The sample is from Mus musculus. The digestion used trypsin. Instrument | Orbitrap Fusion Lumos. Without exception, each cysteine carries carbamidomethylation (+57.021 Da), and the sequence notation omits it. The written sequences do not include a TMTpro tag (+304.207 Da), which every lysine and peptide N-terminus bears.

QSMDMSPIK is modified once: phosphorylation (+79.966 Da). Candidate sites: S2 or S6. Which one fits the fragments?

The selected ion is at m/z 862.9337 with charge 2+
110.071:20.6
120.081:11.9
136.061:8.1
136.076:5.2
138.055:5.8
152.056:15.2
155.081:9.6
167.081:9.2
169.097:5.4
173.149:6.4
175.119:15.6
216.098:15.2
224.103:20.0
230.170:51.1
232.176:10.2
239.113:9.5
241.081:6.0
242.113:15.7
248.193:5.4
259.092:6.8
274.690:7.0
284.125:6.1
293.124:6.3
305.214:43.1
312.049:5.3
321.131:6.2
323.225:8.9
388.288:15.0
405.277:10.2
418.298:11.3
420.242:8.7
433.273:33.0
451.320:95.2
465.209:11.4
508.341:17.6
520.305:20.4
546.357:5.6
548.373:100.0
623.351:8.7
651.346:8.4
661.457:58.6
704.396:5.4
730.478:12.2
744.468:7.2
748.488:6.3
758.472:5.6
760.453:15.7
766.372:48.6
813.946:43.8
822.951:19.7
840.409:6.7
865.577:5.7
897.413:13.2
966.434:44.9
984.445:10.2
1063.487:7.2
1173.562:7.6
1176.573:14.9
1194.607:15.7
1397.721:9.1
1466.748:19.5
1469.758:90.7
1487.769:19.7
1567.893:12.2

Answer: S6 (QSMDMS[+79.9663]PIK). b(2) at 520.305, b(4) at 766.372 and b(5) at 897.413 can be explained by S6 but not by S2.

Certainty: 0.99
Labelled peaks: cleaved tag 305.214, a(1) 405.277, b(1) 433.273, y(1) 451.320, b(2) 520.305, a(3) 623.351, b(3) 651.346, y(3) 661.457, y(4)-H3PO4 730.478, b(4) 766.372, precursor-H3PO4 2+ 813.946, b(5) 897.413, b(6)-H3PO4 966.434, b(7)-H3PO4 1063.487, b(8)-H3PO4 1176.573, y(8)-H3PO4 1194.607